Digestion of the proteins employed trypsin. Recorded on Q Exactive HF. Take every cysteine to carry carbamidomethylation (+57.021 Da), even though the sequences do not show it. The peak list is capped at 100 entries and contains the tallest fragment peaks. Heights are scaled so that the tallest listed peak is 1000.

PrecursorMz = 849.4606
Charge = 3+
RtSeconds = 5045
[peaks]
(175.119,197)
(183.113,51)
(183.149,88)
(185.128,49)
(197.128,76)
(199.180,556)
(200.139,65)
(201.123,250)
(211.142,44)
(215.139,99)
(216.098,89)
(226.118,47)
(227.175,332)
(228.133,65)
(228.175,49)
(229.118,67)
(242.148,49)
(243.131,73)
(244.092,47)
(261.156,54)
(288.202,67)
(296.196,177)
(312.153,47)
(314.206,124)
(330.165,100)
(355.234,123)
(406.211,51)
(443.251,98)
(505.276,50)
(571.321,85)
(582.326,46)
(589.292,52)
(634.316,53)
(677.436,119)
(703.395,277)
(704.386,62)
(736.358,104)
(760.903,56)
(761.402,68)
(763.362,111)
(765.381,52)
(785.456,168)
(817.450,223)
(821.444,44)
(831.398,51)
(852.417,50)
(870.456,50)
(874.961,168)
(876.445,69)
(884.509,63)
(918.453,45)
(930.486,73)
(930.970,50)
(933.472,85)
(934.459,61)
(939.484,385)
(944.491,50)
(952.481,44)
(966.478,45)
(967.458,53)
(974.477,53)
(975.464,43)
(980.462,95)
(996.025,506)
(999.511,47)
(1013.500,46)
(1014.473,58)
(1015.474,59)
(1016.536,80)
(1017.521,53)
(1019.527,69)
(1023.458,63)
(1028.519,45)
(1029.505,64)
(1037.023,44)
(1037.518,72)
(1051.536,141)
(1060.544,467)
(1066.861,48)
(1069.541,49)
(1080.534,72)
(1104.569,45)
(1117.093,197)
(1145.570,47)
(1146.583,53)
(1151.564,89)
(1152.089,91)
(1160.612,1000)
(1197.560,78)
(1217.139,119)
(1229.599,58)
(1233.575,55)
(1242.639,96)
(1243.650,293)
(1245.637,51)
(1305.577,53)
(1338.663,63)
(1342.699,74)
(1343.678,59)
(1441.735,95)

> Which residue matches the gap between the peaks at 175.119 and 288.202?
For a gap of 113.083, the match is leucine or isoleucine (L/I), with residue mass 113.084.

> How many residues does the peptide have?
Number of residues: 21.

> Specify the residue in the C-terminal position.
R, that is, arginine.

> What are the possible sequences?
ILSLEIEDLDLETNRDYILIR, very strong

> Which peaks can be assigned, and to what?
y1 = 175.12, LS-H2O internal = 183.11, a2 = 199.18, LS internal = 201.12, TN internal = 216.10, b2 = 227.18, DL internal = 229.12, y2 = 288.20, b3-H2O = 296.20, SLE-H2O internal = 312.15, b3 = 314.21, SLE internal = 330.17, LSLE internal = 443.25, y9++ = 582.33, y5 = 677.44, y11++ = 703.40, y12++ = 760.90, y12++ iso1 = 761.40, y13++ = 817.45, y14++ = 874.96, y15-H2O++ = 930.49, y15-NH3++ = 930.97, y15++ = 939.48, y16++ = 996.03, y17-H2O++ = 1051.54, y17++ = 1060.54, y18++ = 1117.09, y19-NH3++ = 1152.09, y19++ = 1160.61, y20++ = 1217.14

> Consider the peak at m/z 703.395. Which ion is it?
The peak at m/z 703.395 belongs to y11++, i.e. the last 11 residues (LETNRDYILIR), charge 2+.